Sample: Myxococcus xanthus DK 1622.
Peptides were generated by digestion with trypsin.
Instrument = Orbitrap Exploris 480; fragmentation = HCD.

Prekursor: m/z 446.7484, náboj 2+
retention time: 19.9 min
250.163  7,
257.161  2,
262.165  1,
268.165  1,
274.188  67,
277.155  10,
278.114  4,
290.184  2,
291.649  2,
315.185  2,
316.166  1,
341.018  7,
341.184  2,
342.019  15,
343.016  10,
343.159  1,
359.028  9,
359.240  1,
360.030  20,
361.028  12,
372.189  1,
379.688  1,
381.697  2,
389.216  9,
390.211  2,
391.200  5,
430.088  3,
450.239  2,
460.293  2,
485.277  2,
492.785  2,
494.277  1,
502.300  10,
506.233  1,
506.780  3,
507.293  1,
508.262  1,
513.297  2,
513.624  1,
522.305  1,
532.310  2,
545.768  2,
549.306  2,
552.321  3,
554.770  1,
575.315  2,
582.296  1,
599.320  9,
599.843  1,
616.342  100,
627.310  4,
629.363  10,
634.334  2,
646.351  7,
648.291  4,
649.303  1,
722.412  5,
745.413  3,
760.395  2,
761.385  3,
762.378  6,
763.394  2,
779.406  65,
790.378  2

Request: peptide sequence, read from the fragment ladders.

For precursor m/z 446.7484 and charge 2+: neutral mass 891.482 Da.

y ions, from the C-terminus, starting at water plus a proton (19.018):
y2 274.188: +255.170 = a mass that would fit R + V
y3 389.216: +115.028 = D
y4 502.300: +113.084 = L/I
y5 616.342: +114.042 = N
y6 779.406: +163.064 = Y
Going from the last y ion to the whole peptide (MH+): 113.08 = L/I

For the b series, read from the N-terminus and start from a proton (1.007):
b2 277.155: +276.148 = a mass that would fit L/I + Y
b3 391.200: +114.045 = N

Reading, N- to C-terminus: LYNLD<gap 255.170> (unresolved stretches are given as masses). L stands for leucine or isoleucine, which have the same mass.

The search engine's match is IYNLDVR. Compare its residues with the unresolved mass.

255.170 = VR (calculated 255.170)
Calculated mass 891.481 Da; observed 891.482 Da.

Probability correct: 0.99
Peak labels: 274.188 -> y2 | 389.216 -> y3 | 502.300 -> y4 | 616.342 -> y5 | 779.406 -> y6 | 390.211 -> y6^2 | 277.155 -> b2 | 391.200 -> b3 | 257.161 -> y2-NH3 | 372.189 -> y3-NH3 | 485.277 -> y4-NH3 | 599.320 -> y5-NH3 | 762.378 -> y6-NH3 | 381.697 -> y6-NH3^2 | 278.114 -> YN internal